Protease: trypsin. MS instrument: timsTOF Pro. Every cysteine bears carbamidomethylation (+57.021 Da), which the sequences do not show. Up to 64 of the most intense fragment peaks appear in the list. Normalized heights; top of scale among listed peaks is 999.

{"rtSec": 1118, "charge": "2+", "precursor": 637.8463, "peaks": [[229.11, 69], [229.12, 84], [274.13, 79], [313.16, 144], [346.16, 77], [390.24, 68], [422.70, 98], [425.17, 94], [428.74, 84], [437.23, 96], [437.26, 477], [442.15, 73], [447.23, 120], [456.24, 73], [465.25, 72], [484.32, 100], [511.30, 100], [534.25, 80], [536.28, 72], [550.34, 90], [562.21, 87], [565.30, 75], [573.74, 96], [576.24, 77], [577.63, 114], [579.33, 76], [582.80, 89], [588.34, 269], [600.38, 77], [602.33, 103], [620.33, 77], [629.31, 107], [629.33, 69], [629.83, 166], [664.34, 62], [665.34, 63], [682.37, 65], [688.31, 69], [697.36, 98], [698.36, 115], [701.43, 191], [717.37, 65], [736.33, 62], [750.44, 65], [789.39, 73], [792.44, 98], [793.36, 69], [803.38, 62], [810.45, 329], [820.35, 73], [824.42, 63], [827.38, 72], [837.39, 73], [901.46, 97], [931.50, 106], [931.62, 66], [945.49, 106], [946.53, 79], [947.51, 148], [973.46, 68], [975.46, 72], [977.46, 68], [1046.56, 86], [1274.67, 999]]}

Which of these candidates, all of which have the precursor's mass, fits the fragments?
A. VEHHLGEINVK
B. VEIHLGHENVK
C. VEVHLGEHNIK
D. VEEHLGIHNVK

Answer C: VEVHLGEHNIK.

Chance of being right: 99%
Matched peaks: 229.11 -> b2, 447.23 -> b4-H2O, 465.25 -> b4, 511.30 -> y4, 629.33 -> p-NH3^2, 697.36 -> y6, 792.44 -> y7-H2O, 810.45 -> y7, 901.46 -> b8, 947.51 -> y8